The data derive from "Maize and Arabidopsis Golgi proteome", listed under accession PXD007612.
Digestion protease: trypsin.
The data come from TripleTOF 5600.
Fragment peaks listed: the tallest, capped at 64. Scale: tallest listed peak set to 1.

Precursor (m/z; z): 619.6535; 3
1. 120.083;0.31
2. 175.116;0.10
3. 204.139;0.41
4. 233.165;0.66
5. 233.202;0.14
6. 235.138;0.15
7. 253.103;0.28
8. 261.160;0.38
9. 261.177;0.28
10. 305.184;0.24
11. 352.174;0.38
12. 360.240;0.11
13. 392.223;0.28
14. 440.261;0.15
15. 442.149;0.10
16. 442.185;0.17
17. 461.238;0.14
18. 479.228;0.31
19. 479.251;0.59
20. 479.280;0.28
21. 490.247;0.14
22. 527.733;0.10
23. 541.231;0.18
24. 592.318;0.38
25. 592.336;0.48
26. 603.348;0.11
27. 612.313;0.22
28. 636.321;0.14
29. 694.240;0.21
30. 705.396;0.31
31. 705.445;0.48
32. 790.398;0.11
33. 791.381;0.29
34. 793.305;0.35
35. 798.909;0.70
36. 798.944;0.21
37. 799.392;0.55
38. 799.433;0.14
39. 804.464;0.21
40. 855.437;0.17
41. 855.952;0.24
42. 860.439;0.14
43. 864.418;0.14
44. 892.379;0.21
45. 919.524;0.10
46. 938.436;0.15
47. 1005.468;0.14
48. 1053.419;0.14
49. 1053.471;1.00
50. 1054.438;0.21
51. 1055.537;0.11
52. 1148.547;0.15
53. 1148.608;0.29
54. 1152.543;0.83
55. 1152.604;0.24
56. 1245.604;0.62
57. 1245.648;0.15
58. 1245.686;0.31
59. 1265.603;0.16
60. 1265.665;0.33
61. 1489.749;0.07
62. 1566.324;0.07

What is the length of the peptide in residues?
18 residues.

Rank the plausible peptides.
1. FLVDHPGGDDVLLSSTGK (prob. 99%)

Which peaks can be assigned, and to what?
120.083 imm. F | 204.139 y2 | 233.165 a2 | 261.160 b2 | 305.184 y3 | 360.240 b3 | 392.223 y4 | 461.238 y5-H2O | 479.251 y5 | 541.231 internal PGGDDV | 592.336 y6 | 612.313 b5 | 705.396 y7 | 790.398 y16-NH3 2+ | 798.909 y16 2+ | 804.464 y8 | 855.437 y17 2+ | 855.952 b17 2+ | 919.524 y9 | 938.436 b9 | 1053.471 b10 | 1148.608 y12 | 1152.543 b11 | 1245.648 y13 | 1265.603 b12

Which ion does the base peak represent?
m/z 1053.471 is due to b10, that is, the first 10 residues (FLVDHPGGDD), charge 1+.

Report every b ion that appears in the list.
b2, b3, b5, b9, b10, b11, b12 and b17.

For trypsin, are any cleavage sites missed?
Zero missed sites.

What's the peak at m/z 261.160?
m/z 261.160 = b2; the first 2 residues (FL), charge 1+.